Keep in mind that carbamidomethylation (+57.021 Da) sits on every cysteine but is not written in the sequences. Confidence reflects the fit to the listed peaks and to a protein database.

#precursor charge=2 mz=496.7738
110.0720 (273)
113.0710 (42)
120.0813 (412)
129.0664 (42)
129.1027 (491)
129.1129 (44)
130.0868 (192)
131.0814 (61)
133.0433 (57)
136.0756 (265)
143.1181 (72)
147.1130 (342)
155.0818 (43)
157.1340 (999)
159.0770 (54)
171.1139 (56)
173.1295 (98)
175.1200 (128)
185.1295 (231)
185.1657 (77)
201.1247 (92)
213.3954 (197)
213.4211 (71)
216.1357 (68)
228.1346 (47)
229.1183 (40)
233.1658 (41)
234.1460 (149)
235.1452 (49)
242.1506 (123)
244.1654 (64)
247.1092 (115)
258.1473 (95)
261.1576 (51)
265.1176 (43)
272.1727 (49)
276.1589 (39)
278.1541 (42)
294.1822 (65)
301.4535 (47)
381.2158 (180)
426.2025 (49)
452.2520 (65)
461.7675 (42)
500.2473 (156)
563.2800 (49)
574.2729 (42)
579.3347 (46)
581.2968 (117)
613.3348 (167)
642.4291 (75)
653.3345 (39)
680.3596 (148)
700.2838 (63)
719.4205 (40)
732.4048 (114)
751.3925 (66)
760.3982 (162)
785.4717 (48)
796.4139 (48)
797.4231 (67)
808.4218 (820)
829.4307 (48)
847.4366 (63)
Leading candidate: AIGAVEASFK
Confidence: high
Mods: none
Molecular formula: C45H73N11O14
Bonds covered: 8 of 9
Neutral mass: 991.533 Da
Termini: one end was not made by the enzyme
Order not shown by the fragments: A1-I2
What each peak is: 157.13 (a2); 808.42 (y8); 129.10 (y1-18); 120.08 (Imm-F); 147.11 (y1); 185.13 (b2); 130.09 (y1-17); 381.22 (y3); 680.36 (y6); 242.15 (b3); 581.30 (y5); 201.12 (internal-VE-28); 143.12 (internal-IG-28); 751.39 (y7); 452.25 (y4); 294.18 (y2); 131.08 (internal-AS-28); 171.11 (internal-IG); 159.08 (internal-AS); 563.28 (y5-18); 228.13 (internal-GAV); 129.07 (internal-GA); 229.12 (internal-VE)

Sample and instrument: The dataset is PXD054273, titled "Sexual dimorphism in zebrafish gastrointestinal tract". Taxonomy: Danio rerio. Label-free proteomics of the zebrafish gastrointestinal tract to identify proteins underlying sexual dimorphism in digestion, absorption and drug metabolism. The proteins were cleaved with trypsin. Which instrument and fragmentation? Q Exactive HF and HCD.